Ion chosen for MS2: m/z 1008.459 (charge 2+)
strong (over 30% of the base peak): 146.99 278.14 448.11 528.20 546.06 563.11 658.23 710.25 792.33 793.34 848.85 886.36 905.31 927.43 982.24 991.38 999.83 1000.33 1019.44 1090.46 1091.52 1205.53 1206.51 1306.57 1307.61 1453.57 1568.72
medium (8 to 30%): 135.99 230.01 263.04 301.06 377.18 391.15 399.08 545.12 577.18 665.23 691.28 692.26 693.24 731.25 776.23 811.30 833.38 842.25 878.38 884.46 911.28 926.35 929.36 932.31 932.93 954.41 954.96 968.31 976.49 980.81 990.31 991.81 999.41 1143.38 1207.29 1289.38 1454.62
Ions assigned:
  146.99 y1
  263.04 b2
  278.14 y2
  377.18 b3
  391.15 y3
  448.11 b4
  545.12 b5-H2O
  546.06 y10++ or b5-NH3
  563.11 b5
  577.18 y5
  691.28 y6
  692.26 b6-H2O
  693.24 b6-NH3
  710.25 b6
  792.33 y7
  811.30 b7
  905.31 y8
  926.35 b8
  999.41 prec-H2O++
  1000.33 prec-NH3++
  1019.44 y9
  1090.46 y10
  1091.52 y10 13C
  1205.53 y11
  1206.51 y11 13C
  1306.57 y12
  1307.61 y12 13C
  1453.57 y13
  1454.62 y13 13C
  1568.72 y14
Peptide candidates:
1) FDNADFTDANLTNGELMK (prob. 99%)
PTMs: none | Explained intensity: 56% | Bonds covered: 15 of 17 | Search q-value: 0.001 | Order not fixed by the main ion series: F1-D2, G14-E15

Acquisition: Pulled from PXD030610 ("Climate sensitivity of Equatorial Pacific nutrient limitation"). Recorded for this sample: organism: marine plankton community; material: filtered near-surface seawater particles. The peptides come from proteins digested with trypsin. Mass spectrometer used: Orbitrap Fusion. Expect fragment mass errors of up to 0.5 m/z.